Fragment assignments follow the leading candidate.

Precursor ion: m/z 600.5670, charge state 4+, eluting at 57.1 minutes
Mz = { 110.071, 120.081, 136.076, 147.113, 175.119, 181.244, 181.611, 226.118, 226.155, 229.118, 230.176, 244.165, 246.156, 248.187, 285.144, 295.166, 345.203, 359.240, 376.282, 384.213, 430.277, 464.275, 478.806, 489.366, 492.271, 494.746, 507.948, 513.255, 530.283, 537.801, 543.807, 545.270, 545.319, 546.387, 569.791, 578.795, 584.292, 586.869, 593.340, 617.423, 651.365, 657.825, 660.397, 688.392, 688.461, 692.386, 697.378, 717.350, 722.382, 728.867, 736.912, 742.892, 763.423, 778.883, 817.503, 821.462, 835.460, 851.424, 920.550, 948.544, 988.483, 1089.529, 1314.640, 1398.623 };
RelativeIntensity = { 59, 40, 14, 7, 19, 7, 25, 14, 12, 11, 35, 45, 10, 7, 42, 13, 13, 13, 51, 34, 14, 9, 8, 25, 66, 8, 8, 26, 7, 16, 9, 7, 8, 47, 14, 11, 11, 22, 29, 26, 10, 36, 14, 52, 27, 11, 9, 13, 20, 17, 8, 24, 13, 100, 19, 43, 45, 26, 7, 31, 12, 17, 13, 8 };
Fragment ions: 175.119 -> y1 +R | 246.156 -> y2 +A | 359.240 -> y3 +L | 430.277 -> y4 +A | 593.340 -> y5 +Y | 722.382 -> y6 +E | 851.424 -> y7 +E | 988.483 -> y8 +H | 494.746 -> y8^2 | 1089.529 -> y9 +T | 545.270 -> y9^2 | 1314.640 -> y11 +PQ | 657.825 -> y11^2 | 688.392 -> b4 | 835.460 -> b5 +F | 948.544 -> b6 +L | 717.350 -> y12-H2O^2 | 697.378 -> b10-H2O^2 | 226.118 -> int(PQ) | 110.071 -> H immonium | 120.081 -> F immonium | 136.076 -> Y immonium
Top candidate: [TMT6plex]-DFPVFLHPQTHEEYALAR, 0.99
Mass error: +4.8 ppm
Bonds covered: 13 of 17
From protein: Multifunctional CCA protein (cca, Q8XBL4)
Organism: Escherichia coli
Precursor neutral mass: 2398.239 Da
Order not shown by the fragments: D1-V4, P8-Q9

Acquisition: The sample analysed here came from Escherichia coli. Recorded for this sample: strain: DH5-alpha; material: cell lysate digest; medium: LB broth. The digest was prepared with trypsin. For these measurements the instrument was Orbitrap Fusion and fragmentation was done by HCD.